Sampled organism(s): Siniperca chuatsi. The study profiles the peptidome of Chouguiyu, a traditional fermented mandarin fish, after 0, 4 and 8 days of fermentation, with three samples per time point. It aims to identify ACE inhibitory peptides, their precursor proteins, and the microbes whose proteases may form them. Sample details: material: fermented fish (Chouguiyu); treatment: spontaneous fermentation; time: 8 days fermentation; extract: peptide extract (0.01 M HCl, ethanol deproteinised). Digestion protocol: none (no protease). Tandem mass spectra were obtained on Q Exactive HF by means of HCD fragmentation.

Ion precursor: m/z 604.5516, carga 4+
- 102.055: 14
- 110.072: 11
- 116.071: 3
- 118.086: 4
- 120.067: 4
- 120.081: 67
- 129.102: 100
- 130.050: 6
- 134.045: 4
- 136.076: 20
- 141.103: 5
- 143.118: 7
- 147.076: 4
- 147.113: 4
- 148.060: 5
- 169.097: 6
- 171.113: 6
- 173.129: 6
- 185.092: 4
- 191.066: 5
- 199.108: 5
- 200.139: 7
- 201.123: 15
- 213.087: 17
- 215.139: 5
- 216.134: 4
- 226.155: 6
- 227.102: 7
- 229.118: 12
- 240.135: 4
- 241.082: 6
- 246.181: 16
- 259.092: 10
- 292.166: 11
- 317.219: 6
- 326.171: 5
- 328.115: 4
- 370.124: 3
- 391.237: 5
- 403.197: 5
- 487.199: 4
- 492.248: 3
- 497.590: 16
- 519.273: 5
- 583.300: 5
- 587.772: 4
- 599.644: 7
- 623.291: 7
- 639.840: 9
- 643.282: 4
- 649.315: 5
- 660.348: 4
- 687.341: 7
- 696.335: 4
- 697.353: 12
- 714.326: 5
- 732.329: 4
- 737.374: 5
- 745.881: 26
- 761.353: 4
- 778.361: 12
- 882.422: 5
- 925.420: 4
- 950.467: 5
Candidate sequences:
1. YKVEEEFPDLSKHNNHMAKV, 99%
Formula: C107H163N29O33S | Theoretical neutral mass: 2414.1689 Da | Precursor error: +3.5 ppm | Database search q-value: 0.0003 | Order not fixed by the main ion series: Y1-K2, S11-K12, H13-M17
Peak labels: {"y1": 118.086, "y2": 246.181, "y3": 317.219, "y8": 950.467, "y10²⁺": 583.300, "y11²⁺": 639.840, "y12²⁺": 697.353, "y13²⁺": 745.881, "y13³⁺": 497.590, "b2": 292.166, "b3": 391.237, "b5": 649.315, "b6": 778.361, "y13-NH3²⁺": 737.374, "internal PDL": 326.171, "Imm-E": 102.055, "Imm-H": 110.072, "Imm-F": 120.081, "Imm-Y": 136.076}